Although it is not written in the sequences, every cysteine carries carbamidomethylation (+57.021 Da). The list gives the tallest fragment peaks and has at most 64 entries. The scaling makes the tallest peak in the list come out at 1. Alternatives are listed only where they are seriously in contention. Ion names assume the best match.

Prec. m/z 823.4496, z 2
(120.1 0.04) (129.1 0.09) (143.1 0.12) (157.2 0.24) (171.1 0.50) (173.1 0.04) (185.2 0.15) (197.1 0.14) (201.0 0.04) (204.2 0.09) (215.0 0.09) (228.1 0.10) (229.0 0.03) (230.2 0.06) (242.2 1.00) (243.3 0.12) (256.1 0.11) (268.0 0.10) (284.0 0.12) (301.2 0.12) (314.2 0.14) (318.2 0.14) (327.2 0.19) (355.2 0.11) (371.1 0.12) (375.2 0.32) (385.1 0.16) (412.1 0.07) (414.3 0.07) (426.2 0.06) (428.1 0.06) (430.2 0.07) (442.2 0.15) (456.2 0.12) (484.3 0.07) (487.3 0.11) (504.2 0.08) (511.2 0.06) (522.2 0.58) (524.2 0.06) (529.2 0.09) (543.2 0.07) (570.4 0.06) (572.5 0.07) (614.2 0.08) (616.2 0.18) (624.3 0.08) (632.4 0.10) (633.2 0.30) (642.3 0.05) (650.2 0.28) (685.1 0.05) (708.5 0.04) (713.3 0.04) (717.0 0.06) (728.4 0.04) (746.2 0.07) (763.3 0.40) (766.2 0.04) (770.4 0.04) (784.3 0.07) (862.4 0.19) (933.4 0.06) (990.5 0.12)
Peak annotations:
- 120.1: Imm-F
- 129.1: y1-H2O
- 143.1: a2
- 171.1: b2
- 204.2: y2
- 242.2: b3
- 318.2: y3
- 327.2: a4
- 355.2: b4
- 375.2: y4
- 456.2: a5
- 484.3: b5
- 504.2: y5-H2O
- 522.2: y5
- 632.4: y6-H2O
- 633.2: y6-NH3
- 650.2: y6
- 713.3: b8
- 763.3: y7
- 784.3: b9
- 862.4: y8
- 933.4: y9
- 990.5: y10
Potential peptides:
* VAAIEATGAVIQFGNGK | very strong
Theoretical neutral mass: 1644.8835 Da
Error: +0.7 ppm
Share of listed intensity explained: 58%
Bond coverage: 13 of 16
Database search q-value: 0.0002
Precursor neutral mass: 1644.885 Da
Stretches of unproven order: V1-A2, A6-T7, G16-K17

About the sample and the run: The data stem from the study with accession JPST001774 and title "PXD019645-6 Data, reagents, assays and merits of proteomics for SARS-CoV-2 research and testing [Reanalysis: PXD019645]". Proteins were subjected to digestion with trypsin. The mass spectrometer was Orbitrap Fusion Lumos. Low-resolution MS/MS; allow 0.5 m/z on fragment masses.